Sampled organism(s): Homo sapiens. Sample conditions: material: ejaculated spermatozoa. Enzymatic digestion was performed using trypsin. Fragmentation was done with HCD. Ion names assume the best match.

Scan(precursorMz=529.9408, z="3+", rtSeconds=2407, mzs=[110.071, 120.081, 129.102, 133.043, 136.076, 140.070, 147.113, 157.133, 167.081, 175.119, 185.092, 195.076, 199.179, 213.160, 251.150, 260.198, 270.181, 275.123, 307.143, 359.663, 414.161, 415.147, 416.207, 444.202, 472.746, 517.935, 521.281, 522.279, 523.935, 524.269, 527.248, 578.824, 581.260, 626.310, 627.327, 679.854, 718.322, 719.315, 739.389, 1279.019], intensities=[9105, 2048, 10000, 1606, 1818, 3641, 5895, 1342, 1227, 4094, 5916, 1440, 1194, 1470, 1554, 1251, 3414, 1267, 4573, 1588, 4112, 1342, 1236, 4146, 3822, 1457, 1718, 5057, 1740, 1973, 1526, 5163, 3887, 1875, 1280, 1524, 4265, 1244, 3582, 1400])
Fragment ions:
  147.113 y1
  307.143 y2
  444.202 y3
  581.260 y4
  718.322 y5
  359.663 y5(2+)
  416.207 y6(2+)
  472.746 y7(2+)
  522.279 y8(2+)
  578.824 y9(2+)
  679.854 y11(2+)
  129.102 y1-H2O
  627.327 y10-H2O(2+)
  414.161 b4-H2O
  415.147 b4-NH3
  527.248 b5-H2O
  626.310 b6-H2O
  523.935 p-H2O(3+)
  524.269 p-NH3(3+)
  213.160 int LV
  251.150 int LH
  275.123 int HH
  110.071 imm. H
  133.043 imm. C(cam)
Rank 1: QTSDLVLLHHHC(cam)K
Probability correct: 0.99
PTMs: carbamidomethylation on C12
Theoretical neutral mass: 1586.7987 Da
Mass error: +1.1 ppm
Share of listed intensity explained: 69%
Species: Homo sapiens
Order taken from the database: Q1-T2, S3-D4